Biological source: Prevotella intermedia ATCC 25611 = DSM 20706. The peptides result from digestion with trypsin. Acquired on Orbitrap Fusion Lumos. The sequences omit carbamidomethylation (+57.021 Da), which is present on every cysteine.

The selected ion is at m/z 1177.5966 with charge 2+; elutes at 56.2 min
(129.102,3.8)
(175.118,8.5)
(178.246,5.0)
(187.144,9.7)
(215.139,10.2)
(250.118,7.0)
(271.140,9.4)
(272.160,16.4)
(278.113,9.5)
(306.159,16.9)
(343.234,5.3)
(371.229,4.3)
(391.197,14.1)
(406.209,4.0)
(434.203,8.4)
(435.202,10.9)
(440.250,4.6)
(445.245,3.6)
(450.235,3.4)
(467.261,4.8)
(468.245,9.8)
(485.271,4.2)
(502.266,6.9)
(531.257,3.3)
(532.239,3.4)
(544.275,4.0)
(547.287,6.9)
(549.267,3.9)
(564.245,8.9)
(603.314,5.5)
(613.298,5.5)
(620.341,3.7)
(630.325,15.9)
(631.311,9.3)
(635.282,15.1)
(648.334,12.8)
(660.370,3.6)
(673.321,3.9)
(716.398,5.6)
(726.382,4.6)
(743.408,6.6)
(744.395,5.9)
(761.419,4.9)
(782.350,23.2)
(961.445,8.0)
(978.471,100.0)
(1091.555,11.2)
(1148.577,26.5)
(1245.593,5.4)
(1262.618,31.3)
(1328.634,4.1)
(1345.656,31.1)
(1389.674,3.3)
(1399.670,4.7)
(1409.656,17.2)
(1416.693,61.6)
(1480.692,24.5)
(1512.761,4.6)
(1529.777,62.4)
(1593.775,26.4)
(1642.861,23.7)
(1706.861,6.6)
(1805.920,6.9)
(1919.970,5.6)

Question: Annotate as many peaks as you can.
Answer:
978.471	y8
1529.777	y14-CH4SO
1416.693	y13-CH4SO
1262.618	y11
1345.656	y12-CH4SO
1148.577	y10
1593.775	y14
1480.692	y13
1642.861	y15-CH4SO
782.350	y6
1409.656	y12
306.159	y2
272.160	b3
630.325	b6-H2O
635.282	y5
391.197	internal NYI
648.334	b6
1091.555	y9
435.202	y3
215.139	b2
468.245	b5-NH3
187.144	a2
278.113	internal NY
271.140	internal GVN
631.311	b6-NH3
564.245	y4
175.118	y1
434.203	internal GVNY
961.445	y8-NH3
250.118	internal NY-CO
1805.920	y16-CH4SO
1706.861	y15
743.408	b7-H2O
744.395	b7-NH3
1919.970	y17-CH4SO
1245.593	y11-NH3
343.234	a4
761.419	b7
467.261	b5-H2O
371.229	b4
485.271	b5
544.275	internal PVFAE
673.321	internal PVFAEE
620.341	a6
445.245	internal ILAM[+15.9949]

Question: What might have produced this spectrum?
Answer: TLGVNYILAM[+15.9949]NGLPVFAEEMR
Posterior probability: 0.99

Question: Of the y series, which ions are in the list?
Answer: y1, y2, y3, y4, y5, y6, y8, y9, y10, y11, y12, y13, y14 and y15.

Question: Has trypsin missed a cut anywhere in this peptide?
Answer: None present.